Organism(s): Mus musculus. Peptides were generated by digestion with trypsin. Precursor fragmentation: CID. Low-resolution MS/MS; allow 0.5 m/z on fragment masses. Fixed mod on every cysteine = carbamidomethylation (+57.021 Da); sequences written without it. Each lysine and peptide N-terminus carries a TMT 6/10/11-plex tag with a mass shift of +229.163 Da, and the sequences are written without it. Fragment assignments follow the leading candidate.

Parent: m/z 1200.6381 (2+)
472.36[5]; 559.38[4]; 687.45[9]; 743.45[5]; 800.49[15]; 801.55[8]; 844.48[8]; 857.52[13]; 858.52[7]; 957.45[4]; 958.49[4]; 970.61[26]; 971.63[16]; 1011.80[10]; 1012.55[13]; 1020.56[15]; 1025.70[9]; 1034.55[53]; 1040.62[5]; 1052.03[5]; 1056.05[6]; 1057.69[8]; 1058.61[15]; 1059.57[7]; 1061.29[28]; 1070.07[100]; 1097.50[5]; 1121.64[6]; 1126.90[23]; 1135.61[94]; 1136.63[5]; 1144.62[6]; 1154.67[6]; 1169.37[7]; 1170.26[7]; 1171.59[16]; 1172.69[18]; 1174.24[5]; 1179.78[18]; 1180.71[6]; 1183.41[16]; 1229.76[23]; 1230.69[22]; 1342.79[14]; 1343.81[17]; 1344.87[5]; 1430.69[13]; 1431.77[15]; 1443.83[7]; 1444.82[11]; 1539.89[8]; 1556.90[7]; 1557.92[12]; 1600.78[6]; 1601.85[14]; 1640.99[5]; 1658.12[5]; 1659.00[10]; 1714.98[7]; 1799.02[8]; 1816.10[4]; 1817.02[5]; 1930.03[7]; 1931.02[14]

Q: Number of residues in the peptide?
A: Residue count: 21.

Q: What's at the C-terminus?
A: The residue is leucine or isoleucine (L/I).

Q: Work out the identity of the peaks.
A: 743.45: y7; 844.48: y8 +T; 957.45: y9 +L; 1058.61: y10 +T; 1171.59: y11 +I; 1343.81: y13 +GD; 1430.69: y14 +S; 1600.78: y16 +GI; 472.36: b2 +EI; 559.38: b3 +S; 687.45: b4 +Q; 800.49: b5 +L; 857.52: b6 +G; 970.61: b7 +I; 1057.69: b8 +S; 1229.76: b10 +GD; 1342.79: b11 +I; 1443.83: b12 +T; 1556.90: b13 +L; 1658.12: b14 +T; 1816.10: b16 +SA; 1930.03: b17 +N; 1034.55: b18^2+ +H; 1154.67: y11-NH3; 1012.55: y20-H2O^2+; 1097.50: b9-NH3; 1539.89: b13-NH3; 1640.99: b14-NH3; 1799.02: b16-NH3; 801.55: b5 isotope; 858.52: b6 isotope; 971.63: b7 isotope; 1059.57: y10 isotope; 1230.69: b10 isotope; 1344.87: y13 isotope; 1431.77: y14 isotope; 1817.02: b16 isotope

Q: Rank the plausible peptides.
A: EISQLGISGDITLTSANHAMI 99%